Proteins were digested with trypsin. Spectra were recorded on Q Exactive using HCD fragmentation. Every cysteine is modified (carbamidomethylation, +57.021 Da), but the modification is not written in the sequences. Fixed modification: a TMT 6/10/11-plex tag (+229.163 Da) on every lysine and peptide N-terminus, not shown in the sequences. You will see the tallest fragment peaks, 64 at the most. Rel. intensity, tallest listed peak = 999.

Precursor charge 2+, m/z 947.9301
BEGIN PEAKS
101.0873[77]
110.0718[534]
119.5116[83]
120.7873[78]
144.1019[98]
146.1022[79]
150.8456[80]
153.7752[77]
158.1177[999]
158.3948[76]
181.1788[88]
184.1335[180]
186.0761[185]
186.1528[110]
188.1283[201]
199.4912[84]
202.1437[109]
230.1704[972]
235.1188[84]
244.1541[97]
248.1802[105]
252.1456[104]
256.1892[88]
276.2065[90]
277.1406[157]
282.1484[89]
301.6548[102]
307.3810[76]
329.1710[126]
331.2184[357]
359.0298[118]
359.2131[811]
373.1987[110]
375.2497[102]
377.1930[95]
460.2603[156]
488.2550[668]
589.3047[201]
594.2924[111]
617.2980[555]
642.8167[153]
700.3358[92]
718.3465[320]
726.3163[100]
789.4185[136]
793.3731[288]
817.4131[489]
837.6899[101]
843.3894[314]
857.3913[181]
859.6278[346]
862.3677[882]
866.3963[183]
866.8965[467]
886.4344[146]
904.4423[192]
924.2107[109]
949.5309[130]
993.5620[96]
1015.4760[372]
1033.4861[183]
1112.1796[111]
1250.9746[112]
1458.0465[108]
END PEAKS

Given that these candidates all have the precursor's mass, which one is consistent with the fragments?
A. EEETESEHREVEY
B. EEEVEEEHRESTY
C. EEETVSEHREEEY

C, sequence EEETVSEHREEEY. The b and y ion matches total 5 for A, 4 for B and 9 for C.

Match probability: 0.99
Explained peaks:
mz,ion
110.0718,imm H
230.1704,tag ion
331.2184,a1
359.2131,b1
460.2603,a2
488.2550,b2
589.3047,a3
617.2980,b3
700.3358,b4-18
718.3465,b4
789.4185,a5
817.4131,b5
857.3913,b12^2+
862.3677,y6
886.4344,b6-18
904.4423,b6
1015.4760,b7-18
1033.4861,b7